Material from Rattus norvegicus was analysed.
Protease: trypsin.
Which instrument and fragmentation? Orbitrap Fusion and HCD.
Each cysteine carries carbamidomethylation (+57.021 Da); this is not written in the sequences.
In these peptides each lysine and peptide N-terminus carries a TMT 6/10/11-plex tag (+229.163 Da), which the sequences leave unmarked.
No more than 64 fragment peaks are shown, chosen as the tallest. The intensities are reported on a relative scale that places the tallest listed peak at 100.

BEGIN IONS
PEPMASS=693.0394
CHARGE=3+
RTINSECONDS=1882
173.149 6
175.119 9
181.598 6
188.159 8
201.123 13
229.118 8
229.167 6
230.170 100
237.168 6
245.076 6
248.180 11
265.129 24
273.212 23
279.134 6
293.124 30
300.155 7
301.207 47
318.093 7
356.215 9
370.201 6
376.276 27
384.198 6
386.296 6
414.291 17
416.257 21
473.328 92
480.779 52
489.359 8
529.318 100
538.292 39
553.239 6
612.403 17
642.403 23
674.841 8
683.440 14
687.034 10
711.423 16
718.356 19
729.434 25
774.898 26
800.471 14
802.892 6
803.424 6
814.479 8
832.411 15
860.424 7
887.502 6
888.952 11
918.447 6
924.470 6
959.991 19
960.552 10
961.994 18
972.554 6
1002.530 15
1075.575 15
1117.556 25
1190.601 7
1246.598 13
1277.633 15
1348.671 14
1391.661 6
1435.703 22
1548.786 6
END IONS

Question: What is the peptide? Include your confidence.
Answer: ALDISASDDEMARPK (confident)

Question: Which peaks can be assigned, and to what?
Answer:
m/z 201.123: IS internal
m/z 229.118: LD internal
m/z 230.170: tag ion
m/z 237.168: y2++
m/z 245.076: DE internal
m/z 273.212: a1
m/z 301.207: b1
m/z 318.093: SDD internal
m/z 376.276: y1
m/z 386.296: a2
m/z 414.291: b2
m/z 416.257: y5++
m/z 473.328: y2
m/z 480.779: y6++
m/z 529.318: b3
m/z 538.292: y7++
m/z 612.403: y3-NH3
m/z 642.403: b4
m/z 674.841: y10++
m/z 683.440: y4-NH3
m/z 687.034: prec-H2O+++
m/z 711.423: b5-H2O
m/z 718.356: y11++
m/z 729.434: b5
m/z 774.898: y12++
m/z 800.471: b6
m/z 802.892: b13++
m/z 814.479: y5-NH3
m/z 832.411: y13++
m/z 887.502: b7
m/z 888.952: y14++
m/z 960.552: y6
m/z 1002.530: b8
m/z 1075.575: y7
m/z 1117.556: b9
m/z 1190.601: y8
m/z 1246.598: b10
m/z 1277.633: y9
m/z 1348.671: y10
m/z 1435.703: y11
m/z 1548.786: y12